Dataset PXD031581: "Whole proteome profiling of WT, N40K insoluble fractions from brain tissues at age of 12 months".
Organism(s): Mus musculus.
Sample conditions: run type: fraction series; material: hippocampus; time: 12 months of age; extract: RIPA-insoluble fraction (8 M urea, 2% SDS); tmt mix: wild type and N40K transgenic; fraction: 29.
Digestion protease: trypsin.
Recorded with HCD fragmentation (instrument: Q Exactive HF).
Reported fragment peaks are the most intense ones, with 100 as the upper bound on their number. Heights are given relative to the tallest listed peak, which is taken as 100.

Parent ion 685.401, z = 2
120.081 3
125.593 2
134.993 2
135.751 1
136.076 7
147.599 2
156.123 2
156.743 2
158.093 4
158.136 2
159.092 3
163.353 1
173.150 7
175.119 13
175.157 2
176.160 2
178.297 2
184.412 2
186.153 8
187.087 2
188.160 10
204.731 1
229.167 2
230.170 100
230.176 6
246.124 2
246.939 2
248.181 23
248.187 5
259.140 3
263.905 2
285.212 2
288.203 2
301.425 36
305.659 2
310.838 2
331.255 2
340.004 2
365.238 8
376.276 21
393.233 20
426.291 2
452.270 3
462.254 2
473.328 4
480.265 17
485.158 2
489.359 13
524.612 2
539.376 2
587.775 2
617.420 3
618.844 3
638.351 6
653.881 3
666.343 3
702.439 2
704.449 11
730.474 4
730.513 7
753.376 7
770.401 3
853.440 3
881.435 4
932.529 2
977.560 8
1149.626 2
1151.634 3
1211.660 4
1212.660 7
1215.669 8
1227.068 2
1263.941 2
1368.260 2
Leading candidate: (+229.16)-YSWSQLK(+229.16)
Probability correct: 0.99
Not ruled out: none found
Calculated mass: 1368.7807 Da; Matched intensity: 51%; Protein's organism: Mus musculus; Measured neutral mass: 1368.787 Da; Order not fixed by the main ion series: none
Labelled peaks: {"Y immonium": 136.076, "W immonium": 159.092, "intact tag": 230.170, "a1": 365.238, "y1": 376.276, "b1": 393.233, "a2": 452.270, "b2-H2O": 462.254, "b2": 480.265, "y2": 489.359, "y3": 617.420, "a3": 638.351, "b3": 666.343, "y4": 704.449, "b4": 753.376, "a5": 853.440, "b5": 881.435, "y6": 977.560}